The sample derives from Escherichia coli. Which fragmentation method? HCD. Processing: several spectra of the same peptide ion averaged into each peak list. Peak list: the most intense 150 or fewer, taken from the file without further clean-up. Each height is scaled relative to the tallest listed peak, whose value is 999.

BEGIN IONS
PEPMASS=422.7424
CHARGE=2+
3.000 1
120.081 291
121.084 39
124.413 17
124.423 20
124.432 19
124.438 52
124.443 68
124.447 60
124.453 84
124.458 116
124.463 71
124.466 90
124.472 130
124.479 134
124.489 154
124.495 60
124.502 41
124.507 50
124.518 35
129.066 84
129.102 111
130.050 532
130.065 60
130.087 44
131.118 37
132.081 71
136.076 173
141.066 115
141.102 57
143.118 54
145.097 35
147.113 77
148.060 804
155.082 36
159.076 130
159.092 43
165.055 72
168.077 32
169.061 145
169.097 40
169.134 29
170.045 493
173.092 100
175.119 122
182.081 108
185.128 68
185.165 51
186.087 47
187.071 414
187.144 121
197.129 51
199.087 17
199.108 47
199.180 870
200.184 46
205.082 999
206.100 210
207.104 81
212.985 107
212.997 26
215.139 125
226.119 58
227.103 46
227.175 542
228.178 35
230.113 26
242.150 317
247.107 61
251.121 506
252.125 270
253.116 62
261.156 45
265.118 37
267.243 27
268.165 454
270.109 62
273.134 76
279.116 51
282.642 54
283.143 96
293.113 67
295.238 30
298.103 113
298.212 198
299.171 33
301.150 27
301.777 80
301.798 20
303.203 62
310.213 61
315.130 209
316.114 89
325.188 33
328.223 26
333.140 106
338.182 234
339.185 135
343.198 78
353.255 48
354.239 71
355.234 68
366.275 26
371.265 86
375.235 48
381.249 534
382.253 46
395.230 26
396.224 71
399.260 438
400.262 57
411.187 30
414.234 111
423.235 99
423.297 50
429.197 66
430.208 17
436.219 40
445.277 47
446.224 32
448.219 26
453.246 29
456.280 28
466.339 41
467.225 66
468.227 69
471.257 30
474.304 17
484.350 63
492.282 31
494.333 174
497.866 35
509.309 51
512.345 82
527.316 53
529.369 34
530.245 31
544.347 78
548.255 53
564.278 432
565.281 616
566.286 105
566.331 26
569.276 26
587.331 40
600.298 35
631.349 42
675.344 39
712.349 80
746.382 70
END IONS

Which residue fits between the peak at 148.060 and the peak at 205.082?
Observed 57.022, residue mass 57.021, matched to glycine (G).

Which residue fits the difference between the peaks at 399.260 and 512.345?
Gap 113.085: leucine or isoleucine (L/I), residue mass 113.084.

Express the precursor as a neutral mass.
843.470 Da, i.e. (m/z − 1.00728) × 2.

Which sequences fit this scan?
IIATLQGE
Match confidence: 0.99

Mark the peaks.
148.060 (y1+) | 205.082 (y2+) | 333.140 (y3+) | 446.224 (y4+) | 227.175 (b2+) | 298.212 (b3+) | 399.260 (b4+) | 512.345 (b5+) | 130.050 (y1-H2O+) | 187.071 (y2-H2O+) | 315.130 (y3-H2O+) | 316.114 (y3-NH3+) | 429.197 (y4-NH3+) | 530.245 (y5-NH3+) | 600.298 (y6-H2O+) | 381.249 (b4-H2O+) | 494.333 (b5-H2O+) | 199.180 (a2+) | 371.265 (a4+) | 484.350 (a5+) | 145.097 (internal AT-CO) | 155.082 (internal AT-H2O) | 173.092 (internal AT) | 185.128 (internal IA) | 186.087 (internal QG) | 187.144 (internal TL-CO) | 197.129 (internal TL-H2O) | 215.139 (internal TL) | 242.150 (internal LQ) | 299.171 (internal LQG) | 325.188 (internal TLQ-H2O) | 343.198 (internal TLQ) | 414.234 (internal ATLQ) | 200.184 (a2+ 13C) | 228.178 (b2+ 13C) | 382.253 (b4-H2O+ 13C) | 400.262 (b4+ 13C) | 430.208 (y4-NH3+ 13C)

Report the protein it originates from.
UPF0047 protein YjbQ (yjbQ, P0AF48), residues 131 to 138.